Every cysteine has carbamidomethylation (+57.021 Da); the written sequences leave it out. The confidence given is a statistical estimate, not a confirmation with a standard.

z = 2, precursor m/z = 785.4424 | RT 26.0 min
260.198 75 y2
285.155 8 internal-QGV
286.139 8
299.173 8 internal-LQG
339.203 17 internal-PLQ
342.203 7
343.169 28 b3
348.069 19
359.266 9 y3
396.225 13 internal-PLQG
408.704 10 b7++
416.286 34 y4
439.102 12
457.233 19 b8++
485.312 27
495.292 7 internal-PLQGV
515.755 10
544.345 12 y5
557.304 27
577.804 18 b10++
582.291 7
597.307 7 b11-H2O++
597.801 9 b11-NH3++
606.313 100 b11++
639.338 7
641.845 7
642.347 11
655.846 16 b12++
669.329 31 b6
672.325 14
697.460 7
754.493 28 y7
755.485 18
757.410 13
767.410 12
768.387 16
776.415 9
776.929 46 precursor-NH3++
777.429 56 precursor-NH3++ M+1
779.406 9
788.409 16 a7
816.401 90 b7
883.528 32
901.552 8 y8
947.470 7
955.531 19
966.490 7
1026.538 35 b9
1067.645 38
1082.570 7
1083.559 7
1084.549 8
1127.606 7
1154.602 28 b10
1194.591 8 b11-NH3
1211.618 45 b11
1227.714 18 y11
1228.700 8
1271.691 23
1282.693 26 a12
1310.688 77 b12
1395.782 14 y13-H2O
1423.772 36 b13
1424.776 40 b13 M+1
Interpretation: RGEPTQFPLQGVIK (very strong)
Modified residues: none
Error: +1.8 ppm
Bond coverage: 9 of 13
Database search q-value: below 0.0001
Source protein: Peptidyl-prolyl cis-trans isomerase (MXAN_7110, Q1CWK0)

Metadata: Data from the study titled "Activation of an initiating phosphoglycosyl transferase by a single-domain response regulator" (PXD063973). organism=Myxococcus xanthus DK 1622. Recorded for this sample: strain: DK1622 background; material: cells. Proteins were subjected to digestion with trypsin. Measured on Orbitrap Exploris 480 (HCD).